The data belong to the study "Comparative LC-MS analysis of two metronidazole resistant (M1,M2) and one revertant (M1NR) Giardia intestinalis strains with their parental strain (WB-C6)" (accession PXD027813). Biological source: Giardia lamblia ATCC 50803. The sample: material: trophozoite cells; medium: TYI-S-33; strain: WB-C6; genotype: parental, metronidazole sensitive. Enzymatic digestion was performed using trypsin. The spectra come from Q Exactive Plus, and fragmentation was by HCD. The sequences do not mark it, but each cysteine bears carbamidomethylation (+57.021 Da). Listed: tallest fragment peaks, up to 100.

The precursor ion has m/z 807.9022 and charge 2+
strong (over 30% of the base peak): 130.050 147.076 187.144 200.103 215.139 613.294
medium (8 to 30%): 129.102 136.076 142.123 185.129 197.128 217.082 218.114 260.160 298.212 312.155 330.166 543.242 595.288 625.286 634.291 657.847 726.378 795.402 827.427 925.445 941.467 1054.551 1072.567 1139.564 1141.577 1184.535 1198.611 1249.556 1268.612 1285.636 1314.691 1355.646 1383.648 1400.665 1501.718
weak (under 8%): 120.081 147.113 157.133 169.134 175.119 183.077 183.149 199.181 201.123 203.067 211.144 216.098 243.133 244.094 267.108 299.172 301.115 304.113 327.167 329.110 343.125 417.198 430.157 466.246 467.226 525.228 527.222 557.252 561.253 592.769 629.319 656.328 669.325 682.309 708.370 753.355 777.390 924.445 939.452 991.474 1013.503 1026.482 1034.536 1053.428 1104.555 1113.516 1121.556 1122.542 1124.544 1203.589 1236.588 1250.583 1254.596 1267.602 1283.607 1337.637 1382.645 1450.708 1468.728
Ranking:
* ITDSGSLNTLHESLQ (confidence 99%)
Chemical formula: C67H111N19O27 | Calculated monoisotopic mass: 1613.7897 Da | Precursor error: +0.1 ppm | Protein: mitogen-activated protein kinase kinase (GL50803_0022165, A8BZ76) | Protein positions: 36-50 | Termini: one end was not made by the enzyme
Marked peaks:
y1	147.076
y2	260.160
y5	613.294
y6	726.378
y7	827.427
y8	941.467
y9	1054.551
y10	1141.577
y11	1198.611
y12	1285.636
y13	1400.665
y14	1501.718
b2	215.139
b3	330.166
b4	417.198
b6	561.253
b11	1139.564
b12	1268.612
b13	1355.646
b14	1468.728
y1-NH3	130.050
y2-NH3	243.133
y5-H2O	595.288
y6-H2O	708.370
y8-NH3	924.445
y13-H2O	1382.645
y13-NH3	1383.648
b2-H2O	197.128
b3-H2O	312.155
b6-H2O	543.242
b7-H2O	656.328
b11-H2O	1121.556
b11-NH3	1122.542
b13-H2O	1337.637
b13-H2O++	669.325
b14-H2O	1450.708
a2	187.144
internal SL	201.123
internal DS	203.067
internal NT	216.098
internal TD	217.082
internal HE	267.108
internal TDS	304.113
internal LHES	467.226
y8-NH3 M+1	925.445